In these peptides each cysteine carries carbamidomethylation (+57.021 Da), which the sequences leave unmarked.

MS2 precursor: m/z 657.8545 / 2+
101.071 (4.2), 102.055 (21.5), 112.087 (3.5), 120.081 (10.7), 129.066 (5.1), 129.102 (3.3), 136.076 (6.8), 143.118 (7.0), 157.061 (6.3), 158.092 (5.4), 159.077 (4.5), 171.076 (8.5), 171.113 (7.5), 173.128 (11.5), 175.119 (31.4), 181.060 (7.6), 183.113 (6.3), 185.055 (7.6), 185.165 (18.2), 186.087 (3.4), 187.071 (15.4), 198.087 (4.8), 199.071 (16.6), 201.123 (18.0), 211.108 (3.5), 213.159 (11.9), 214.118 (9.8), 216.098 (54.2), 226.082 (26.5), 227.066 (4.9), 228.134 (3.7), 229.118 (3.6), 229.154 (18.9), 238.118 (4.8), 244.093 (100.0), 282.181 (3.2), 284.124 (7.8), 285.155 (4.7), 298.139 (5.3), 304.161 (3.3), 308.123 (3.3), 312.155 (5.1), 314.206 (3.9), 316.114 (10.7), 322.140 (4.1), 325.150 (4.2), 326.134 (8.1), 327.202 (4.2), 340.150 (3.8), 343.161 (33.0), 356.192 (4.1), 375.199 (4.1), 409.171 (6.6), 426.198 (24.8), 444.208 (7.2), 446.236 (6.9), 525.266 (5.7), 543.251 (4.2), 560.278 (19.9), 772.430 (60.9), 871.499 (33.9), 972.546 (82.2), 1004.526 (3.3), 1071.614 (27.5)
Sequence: NEVTVLVNAAER, probability 0.99
Modifications: none | Elemental formula: C55H95N17O20 | Precursor mass error: +0.4 ppm | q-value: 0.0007 | Protein match: ATP synthase epsilon chain (atpC, P0A2Z8) | Protein positions: 72-83 | Protein's organism: Synechococcus elongatus | Peptide ends: one end was not made by the enzyme
Annotation: 175.119 -> y1, 304.161 -> y2, 375.199 -> y3, 446.236 -> y4, 560.278 -> y5, 772.430 -> y7, 871.499 -> y8, 972.546 -> y9, 1071.614 -> y10, 244.093 -> b2, 343.161 -> b3, 444.208 -> b4, 158.092 -> y1-NH3, 543.251 -> y5-NH3, 226.082 -> b2-H2O, 227.066 -> b2-NH3, 325.150 -> b3-H2O, 326.134 -> b3-NH3, 426.198 -> b4-H2O, 525.266 -> b5-H2O, 216.098 -> a2, 173.128 -> internal VT-CO, 183.113 -> internal VT-H2O, 185.165 -> internal VL-CO, 186.087 -> internal NA, 201.123 -> internal VT, 211.108 -> internal EV-H2O, 213.159 -> internal VL, 214.118 -> internal VN, 229.118 -> internal EV, 285.155 -> internal VNA, 314.206 -> internal TVL, 327.202 -> internal LVN, 356.192 -> internal VNAA, 102.055 -> immonium E, 112.087 -> immonium R-NH3

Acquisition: Source species: Synechococcus elongatus PCC 7942 = FACHB-805. Sample details: strain: PCC 7942; material: isolated thylakoid membranes; genotype: wild type; medium: BG11; treatment: growth light (40 µmol photons m-2 s-1); time: 14 days. Proteins were proteolysed with trypsin. Instrument = Q Exactive.